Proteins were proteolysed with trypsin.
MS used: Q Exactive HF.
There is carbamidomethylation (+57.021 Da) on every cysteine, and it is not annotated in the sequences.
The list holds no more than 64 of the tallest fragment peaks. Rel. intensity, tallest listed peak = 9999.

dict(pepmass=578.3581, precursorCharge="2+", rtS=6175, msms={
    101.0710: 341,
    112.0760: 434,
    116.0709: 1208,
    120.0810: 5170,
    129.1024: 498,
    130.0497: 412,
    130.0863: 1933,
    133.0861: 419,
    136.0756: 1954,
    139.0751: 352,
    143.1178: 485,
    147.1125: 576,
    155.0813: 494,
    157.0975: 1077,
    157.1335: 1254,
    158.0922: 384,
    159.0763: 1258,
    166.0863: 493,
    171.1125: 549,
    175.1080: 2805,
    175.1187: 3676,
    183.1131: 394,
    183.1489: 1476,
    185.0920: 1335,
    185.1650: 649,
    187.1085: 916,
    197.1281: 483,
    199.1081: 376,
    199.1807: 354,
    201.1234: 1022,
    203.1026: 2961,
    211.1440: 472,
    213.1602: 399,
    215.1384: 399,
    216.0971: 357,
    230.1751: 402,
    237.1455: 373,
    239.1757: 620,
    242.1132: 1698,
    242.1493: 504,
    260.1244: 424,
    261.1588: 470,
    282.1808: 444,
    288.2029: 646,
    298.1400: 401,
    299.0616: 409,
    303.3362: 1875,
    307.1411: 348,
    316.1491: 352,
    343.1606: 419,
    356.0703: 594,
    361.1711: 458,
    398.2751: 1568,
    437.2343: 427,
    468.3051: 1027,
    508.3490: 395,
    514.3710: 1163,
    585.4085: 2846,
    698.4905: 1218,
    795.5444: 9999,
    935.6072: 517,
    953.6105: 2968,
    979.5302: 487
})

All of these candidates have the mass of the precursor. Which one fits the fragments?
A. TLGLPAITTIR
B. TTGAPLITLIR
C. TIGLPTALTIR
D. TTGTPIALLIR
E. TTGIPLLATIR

Choose D, TTGTPIALLIR. The b and y ions that match come to 3 for A, 5 for B, 3 for C, 11 for D and 5 for E.

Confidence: 99%
Marked peaks:
| m/z | ion |
|---|---|
| 158.0922 | y1-NH3 |
| 159.0763 | TG internal |
| 171.1125 | TP-CO internal |
| 175.1080 | a2 |
| 175.1187 | y1 |
| 183.1489 | PI-CO internal |
| 185.0920 | b2-H2O |
| 199.1081 | TP internal |
| 203.1026 | b2 |
| 211.1440 | PI internal |
| 242.1132 | b3-H2O |
| 260.1244 | b3 |
| 282.1808 | PIA internal |
| 288.2029 | y2 |
| 343.1606 | b4-H2O |
| 361.1711 | b4 |
| 398.2751 | y7++ |
| 468.3051 | y9-H2O++ |
| 508.3490 | PIALL internal |
| 514.3710 | y4 |
| 585.4085 | y5 |
| 698.4905 | y6 |
| 795.5444 | y7 |
| 935.6072 | y9-H2O |
| 953.6105 | y9 |